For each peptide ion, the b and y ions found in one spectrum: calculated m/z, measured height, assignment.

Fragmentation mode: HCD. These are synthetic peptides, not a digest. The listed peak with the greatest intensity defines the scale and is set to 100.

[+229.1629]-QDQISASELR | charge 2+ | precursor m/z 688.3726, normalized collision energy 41
175.119		100 [y1]
288.203		49 [y2]
358.229		24 [b1]
417.246		5 [y3]
473.256		71 [b2]
504.278		8 [y4]
575.315		10 [y5]
601.314		66 [b3]
662.347		17 [y6]
714.398		28 [b4]
775.431		11 [y7]
801.430		19 [b5]
872.468		14 [b6]
903.489		41 [y8]
959.500		15 [b7]
1018.516		16 [y9]
1088.542		13 [b8]

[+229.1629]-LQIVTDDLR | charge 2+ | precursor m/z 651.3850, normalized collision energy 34
175.119		20 [y1]
288.203		100 [y2]
343.254		15 [b1]
403.230		13 [y3]
471.313		26 [b2]
584.397		19 [b3]
619.305		2 [y5]
683.465		13 [b4]
718.373		3 [y6]
784.513		3 [b5]
831.457		4 [y7]
899.540		10 [b6]
959.516		7 [y8]
1014.567		34 [b7]
1127.651		2 [b8]

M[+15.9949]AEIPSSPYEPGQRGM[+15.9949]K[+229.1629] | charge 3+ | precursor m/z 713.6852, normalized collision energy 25
219.080		15 [b2]
348.122		21 [b3]
461.206		13 [b4]
509.787		4 [y7++]
704.366		9 [y10++]
747.882		2 [y11++]
791.398		2 [y12++]
839.925		100 [y13++]
864.492		1 [y5]
896.467		11 [y14++]
960.988		4 [y15++]